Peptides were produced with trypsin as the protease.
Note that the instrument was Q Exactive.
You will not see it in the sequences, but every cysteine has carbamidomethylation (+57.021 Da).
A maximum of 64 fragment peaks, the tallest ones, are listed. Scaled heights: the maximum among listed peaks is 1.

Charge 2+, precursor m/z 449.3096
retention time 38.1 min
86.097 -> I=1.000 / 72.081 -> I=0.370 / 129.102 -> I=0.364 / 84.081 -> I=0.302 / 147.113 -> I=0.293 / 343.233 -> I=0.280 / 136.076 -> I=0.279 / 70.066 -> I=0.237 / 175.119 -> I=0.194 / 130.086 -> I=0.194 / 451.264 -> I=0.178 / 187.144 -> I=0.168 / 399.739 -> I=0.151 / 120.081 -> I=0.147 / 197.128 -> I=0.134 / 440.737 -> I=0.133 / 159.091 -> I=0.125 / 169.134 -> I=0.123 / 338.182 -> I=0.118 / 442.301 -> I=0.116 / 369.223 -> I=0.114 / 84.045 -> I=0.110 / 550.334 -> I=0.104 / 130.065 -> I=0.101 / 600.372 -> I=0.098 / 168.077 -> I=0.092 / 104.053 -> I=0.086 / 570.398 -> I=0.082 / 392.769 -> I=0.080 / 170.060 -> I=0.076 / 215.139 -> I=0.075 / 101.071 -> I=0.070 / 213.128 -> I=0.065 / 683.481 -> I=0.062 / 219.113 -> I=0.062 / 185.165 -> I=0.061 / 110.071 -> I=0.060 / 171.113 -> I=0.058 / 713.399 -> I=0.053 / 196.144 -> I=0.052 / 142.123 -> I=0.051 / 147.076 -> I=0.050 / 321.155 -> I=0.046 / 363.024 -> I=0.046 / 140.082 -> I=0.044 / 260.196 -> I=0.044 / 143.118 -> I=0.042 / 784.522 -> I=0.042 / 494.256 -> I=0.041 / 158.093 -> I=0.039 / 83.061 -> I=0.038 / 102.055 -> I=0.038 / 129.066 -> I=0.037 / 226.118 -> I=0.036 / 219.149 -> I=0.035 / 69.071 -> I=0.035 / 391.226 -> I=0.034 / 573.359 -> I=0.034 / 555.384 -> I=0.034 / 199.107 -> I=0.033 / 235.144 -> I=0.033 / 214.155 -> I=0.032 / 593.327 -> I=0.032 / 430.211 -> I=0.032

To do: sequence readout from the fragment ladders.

The uncharged mass of the precursor at m/z 449.3096 (2+) is 896.605 Da.

Beginning at water plus a proton (19.018), read the y ions from the C-terminus:
y1 147.113: +128.095 = K
y3 343.233: +196.120 = tentatively P + V, order unknown
y4 442.301: +99.068 = V
y5 570.398: +128.097 = K
y6 683.481: +113.083 = L/I
y7 784.522: +101.041 = T
Subtracting the last y ion from MH+: 113.09 = L/I

b series, N-terminal residue first, counted from a proton (1.007):
b2 215.139: +214.132 = tentatively L/I + T, order unknown
b 555.384: +340.245 = an unresolved gap
Difference between MH+ less water and the last b ion: 324.22 = an unresolved gap

These singly charged ions give only part of the sequence: LTLKV[gap 196.120]K. Any L could be I.

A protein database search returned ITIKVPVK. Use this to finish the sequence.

Gap 196.120 -> PV (196.121)
Peptide mass: 896.606 Da (calculated).

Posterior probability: 99%
Interpreted peaks:
70.066	imm(P)
72.081	imm(V)
84.081	imm(K-NH3)
86.097	imm(L/I)
129.102	y1-H2O
130.086	y1-NH3
147.113	y1
187.144	a2
197.128	b2-H2O
215.139	b2
343.233	y3
392.769	y7++
442.301	y4
555.384	b5
570.398	y5
683.481	y6
784.522	y7